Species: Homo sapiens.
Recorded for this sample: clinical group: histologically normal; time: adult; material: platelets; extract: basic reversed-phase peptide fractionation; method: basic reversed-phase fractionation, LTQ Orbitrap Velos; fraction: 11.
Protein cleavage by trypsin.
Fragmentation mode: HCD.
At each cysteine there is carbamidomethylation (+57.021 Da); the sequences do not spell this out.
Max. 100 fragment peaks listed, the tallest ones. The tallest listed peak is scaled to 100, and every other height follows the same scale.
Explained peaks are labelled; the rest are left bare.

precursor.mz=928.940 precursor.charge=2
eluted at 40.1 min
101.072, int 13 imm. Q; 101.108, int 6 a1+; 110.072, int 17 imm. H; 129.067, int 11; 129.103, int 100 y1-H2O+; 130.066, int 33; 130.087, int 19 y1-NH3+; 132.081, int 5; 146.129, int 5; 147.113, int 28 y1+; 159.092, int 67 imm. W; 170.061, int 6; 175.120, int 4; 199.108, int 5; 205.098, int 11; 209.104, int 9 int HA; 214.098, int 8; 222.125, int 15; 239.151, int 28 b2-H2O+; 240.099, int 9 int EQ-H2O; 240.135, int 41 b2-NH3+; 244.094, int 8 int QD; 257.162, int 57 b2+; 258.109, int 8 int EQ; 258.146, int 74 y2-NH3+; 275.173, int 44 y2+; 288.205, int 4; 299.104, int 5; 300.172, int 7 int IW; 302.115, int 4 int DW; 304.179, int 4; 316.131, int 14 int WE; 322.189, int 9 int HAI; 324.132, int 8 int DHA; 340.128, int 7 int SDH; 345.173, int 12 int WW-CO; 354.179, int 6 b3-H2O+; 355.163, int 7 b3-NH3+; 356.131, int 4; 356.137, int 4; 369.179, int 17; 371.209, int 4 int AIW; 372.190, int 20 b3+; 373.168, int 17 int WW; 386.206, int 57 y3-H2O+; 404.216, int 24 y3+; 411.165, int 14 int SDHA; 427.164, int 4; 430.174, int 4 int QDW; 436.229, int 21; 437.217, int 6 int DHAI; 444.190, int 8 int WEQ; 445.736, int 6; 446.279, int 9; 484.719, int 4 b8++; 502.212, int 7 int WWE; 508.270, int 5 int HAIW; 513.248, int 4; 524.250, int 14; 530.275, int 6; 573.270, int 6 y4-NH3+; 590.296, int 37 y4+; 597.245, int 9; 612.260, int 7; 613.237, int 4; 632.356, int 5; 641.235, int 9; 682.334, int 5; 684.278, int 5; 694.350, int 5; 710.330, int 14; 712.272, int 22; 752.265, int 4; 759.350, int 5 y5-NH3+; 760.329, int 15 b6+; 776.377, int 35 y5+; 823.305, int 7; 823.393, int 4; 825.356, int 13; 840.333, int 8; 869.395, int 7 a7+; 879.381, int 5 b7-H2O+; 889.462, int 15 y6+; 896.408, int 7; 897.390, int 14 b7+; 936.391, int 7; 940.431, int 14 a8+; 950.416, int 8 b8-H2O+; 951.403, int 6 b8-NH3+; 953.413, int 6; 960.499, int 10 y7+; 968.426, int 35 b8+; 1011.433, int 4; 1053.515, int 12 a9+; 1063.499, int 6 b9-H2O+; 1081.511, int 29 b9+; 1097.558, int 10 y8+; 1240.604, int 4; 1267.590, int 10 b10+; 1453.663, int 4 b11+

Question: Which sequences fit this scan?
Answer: KQDWSDHAIWWEQK, confident, 99%